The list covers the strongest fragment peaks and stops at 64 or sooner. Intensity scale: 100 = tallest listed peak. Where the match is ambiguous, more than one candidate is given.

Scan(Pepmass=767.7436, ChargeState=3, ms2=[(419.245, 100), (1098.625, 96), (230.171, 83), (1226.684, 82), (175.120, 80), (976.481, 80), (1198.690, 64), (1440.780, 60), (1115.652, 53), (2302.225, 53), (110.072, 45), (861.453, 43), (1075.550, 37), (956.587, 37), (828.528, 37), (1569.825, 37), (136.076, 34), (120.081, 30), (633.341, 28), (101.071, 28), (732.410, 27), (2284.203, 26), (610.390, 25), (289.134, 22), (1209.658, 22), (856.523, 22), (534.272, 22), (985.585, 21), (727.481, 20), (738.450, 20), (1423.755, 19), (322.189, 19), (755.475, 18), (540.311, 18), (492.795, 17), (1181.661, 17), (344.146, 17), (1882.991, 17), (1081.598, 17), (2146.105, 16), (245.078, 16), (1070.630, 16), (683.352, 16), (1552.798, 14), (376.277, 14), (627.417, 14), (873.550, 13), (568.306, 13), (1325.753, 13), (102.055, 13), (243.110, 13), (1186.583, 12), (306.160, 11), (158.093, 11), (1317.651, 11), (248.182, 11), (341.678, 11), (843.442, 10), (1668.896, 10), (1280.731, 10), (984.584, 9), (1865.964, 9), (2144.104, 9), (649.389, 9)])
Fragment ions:
  175.120 y1
  306.160 y2
  419.245 y3
  534.272 y4
  633.341 y5
  732.410 y6
  861.453 y7
  976.481 y8
  1075.550 y9
  1317.651 y11
  627.417 b3
  755.475 b4
  856.523 b5
  984.584 b6
  492.795 b6++
  1098.625 b7
  1226.684 b8
  1325.753 b9
  1440.780 b10
  1569.825 b11
  1668.896 b12
  1882.991 b14
  158.093 y1-NH3
  289.134 y2-NH3
  843.442 y7-H2O
  1186.583 y10-NH3
  610.390 b3-NH3
  738.450 b4-NH3
  1081.598 b7-NH3
  1209.658 b8-NH3
  1423.755 b10-NH3
  1552.798 b11-NH3
  1865.964 b14-NH3
  727.481 a4
  828.528 a5
  956.587 a6
  1070.630 a7
  1198.690 a8
  243.110 internal-QN
  245.078 internal-DE
  344.146 internal-VDE
  101.071 imm Q
  102.055 imm E
  230.171 intact tag
Peptide call: [TMT6plex]-RLQQTQNQVDEVVDIMR, probability 99%
Mods: a TMT 6/10/11-plex tag on the N-terminus | Elemental formula: C93[13C]4H166N29[15N]O32S | Monoisotopic mass: 2300.2110 Da | Precursor mass error: -0.9 ppm | Explained intensity: 76% | Bonds covered: 14 of 16 | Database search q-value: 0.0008 | From protein: Vesicle-associated membrane protein 3 (VAMP3, Q15836) | Observed mass: 2300.209 Da

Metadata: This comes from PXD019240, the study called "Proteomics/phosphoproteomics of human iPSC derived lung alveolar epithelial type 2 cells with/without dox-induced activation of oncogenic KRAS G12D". The material is from Homo sapiens. Digestion protease: trypsin. The experiment used Q Exactive HF-X as its mass spectrometer. Multiply charged fragments may be listed at their singly charged m/z, since the data were charge-deconvoluted.